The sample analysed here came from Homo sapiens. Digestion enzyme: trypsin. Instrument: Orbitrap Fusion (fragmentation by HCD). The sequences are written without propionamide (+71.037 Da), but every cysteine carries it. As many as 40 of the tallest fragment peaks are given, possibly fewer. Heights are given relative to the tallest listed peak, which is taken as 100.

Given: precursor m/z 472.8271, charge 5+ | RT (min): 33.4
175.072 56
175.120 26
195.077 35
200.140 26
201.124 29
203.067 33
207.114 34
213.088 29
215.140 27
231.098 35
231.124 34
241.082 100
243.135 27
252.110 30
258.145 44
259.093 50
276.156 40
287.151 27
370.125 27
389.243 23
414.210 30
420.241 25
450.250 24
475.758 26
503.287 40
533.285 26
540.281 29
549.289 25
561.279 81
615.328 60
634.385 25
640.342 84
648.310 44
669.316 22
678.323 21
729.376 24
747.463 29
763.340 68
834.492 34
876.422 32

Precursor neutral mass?
2359.099 Da [(m/z − 1.00728) × 5].

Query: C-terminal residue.
K (lysine).

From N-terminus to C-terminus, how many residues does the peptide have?
19 residues.

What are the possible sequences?
1. N[Deamidated]SFREQLEEEEEAKHNLEK (good)

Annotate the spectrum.
y5 640.342; internal FREQ 561.279; b6 763.340; a2 175.072; y2-H2O 258.145; y2 276.156; y4 503.287; b2 203.067; b7 876.422; internal REQ 414.210; y9-H2O++ 540.281; y8-H2O++ 475.758; y7++ 420.241; y9++ 549.289; y3 389.243; y11-H2O++ 669.316; y11++ 678.323

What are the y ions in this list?
y2, y3, y4, y5, y7, y9 and y11.

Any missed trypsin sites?
2, after R4 and K14.